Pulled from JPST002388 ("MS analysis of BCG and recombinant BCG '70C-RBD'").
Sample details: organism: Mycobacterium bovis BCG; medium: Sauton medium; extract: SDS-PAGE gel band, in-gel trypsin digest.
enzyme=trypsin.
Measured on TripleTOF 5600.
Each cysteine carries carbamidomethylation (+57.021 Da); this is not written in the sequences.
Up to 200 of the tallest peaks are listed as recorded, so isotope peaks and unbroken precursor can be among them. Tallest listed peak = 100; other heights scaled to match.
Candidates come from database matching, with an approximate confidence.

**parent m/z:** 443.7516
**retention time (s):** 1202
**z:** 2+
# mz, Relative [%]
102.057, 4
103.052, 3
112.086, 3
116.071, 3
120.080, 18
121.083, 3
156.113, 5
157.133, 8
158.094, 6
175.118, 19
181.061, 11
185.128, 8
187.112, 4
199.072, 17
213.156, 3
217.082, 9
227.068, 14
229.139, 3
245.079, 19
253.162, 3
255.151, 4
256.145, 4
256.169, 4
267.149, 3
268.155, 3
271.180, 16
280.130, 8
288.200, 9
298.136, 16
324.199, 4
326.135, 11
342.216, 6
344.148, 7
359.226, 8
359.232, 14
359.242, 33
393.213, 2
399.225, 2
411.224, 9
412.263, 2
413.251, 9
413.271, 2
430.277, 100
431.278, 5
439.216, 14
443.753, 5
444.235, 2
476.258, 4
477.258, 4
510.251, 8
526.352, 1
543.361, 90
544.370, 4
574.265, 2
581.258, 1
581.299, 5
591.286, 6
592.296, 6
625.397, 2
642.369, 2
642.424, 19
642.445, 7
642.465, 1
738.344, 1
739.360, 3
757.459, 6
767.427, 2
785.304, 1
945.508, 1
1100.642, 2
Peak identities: 175.12 y1+ +R, 288.20 y2+ +L, 359.24 y3+ +A, 430.28 y4+ +A, 543.36 y5+ +L, 642.42 y6+ +V, 757.46 y7+ +D, 245.08 b2+ +ED, 344.15 b3+ +V, 158.09 y1-NH3+, 271.18 y2-NH3+, 342.22 y3-NH3+, 413.25 y4-NH3+, 625.40 y6-NH3+, 227.07 b2-H2O+, 326.14 b3-H2O+, 439.22 b4-H2O+, 510.25 b5-H2O+, 581.30 b6-H2O+, 102.06 a1+, 217.08 a2+, 443.75 prec++, 157.13 internal LA-CO, 185.13 internal LA, 399.23 internal DVLA, 112.09 immonium R-NH3, 431.28 y4+ iso1
Peptide: EDVLAALR - high, 99%
Molecular formula: C38H67N11O13
Explained intensity: 68%
Backbone bonds with an ion: 7 of 7
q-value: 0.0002
Observed mass: 885.489 Da
Order not shown by the fragments: none